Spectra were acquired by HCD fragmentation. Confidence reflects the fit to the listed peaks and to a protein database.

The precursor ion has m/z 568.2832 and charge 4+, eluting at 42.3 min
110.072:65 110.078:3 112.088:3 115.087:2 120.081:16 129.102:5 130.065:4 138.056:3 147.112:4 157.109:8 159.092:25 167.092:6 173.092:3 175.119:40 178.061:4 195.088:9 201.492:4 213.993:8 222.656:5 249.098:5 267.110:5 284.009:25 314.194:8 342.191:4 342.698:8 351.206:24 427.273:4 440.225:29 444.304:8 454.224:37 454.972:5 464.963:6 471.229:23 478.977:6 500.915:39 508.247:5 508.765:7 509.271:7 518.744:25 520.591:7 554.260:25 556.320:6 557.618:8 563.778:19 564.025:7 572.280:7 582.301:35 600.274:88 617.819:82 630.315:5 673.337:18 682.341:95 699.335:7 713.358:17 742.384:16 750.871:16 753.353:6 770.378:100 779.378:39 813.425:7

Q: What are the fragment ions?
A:
m/z 110.072: H immonium
m/z 112.088: R-NH3 immonium
m/z 120.081: F immonium
m/z 157.109: y1-H2O
m/z 159.092: W immonium
m/z 167.092: internal GH-CO
m/z 175.119: y1
m/z 195.088: internal GH
m/z 222.656: y3++
m/z 249.098: internal HE-H2O
m/z 267.110: internal HE
m/z 314.194: a3
m/z 342.191: b3
m/z 351.206: y5++
m/z 427.273: y3-NH3
m/z 444.304: y3
m/z 454.224: b8++
m/z 471.229: b4
m/z 500.915: y11+++
m/z 508.765: y7++
m/z 509.271: y7++ isotope
m/z 518.744: b9++
m/z 554.260: b10++
m/z 556.320: y4-NH3
m/z 557.618: y13+++
m/z 563.778: p-H2O++++
m/z 564.025: p-NH3++++
m/z 572.280: a5
m/z 582.301: y8++
m/z 600.274: b5
m/z 617.819: y9++
m/z 673.337: y10-H2O++
m/z 682.341: y10++
m/z 699.335: b17+++
m/z 713.358: b6
m/z 742.384: a7
m/z 750.871: y11++
m/z 753.353: b7-NH3
m/z 770.378: b7
m/z 779.378: y12++
m/z 813.425: y6-NH3

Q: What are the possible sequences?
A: RNAEELGHEAFWEQELRR
How sure: almost certain

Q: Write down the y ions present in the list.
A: y1, y3, y5, y7, y8, y9, y10, y11, y12 and y13.

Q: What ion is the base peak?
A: Assignment for m/z 770.378: b7, i.e. the first 7 residues (RNAEELG), charge 1+.

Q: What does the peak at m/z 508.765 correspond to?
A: Peak at m/z 508.765, assigned y7++: the last 7 residues (WEQELRR), charge 2+.

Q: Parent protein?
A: Ras association domain-containing protein 7 (RASSF7, Q02833), residues 164 to 181.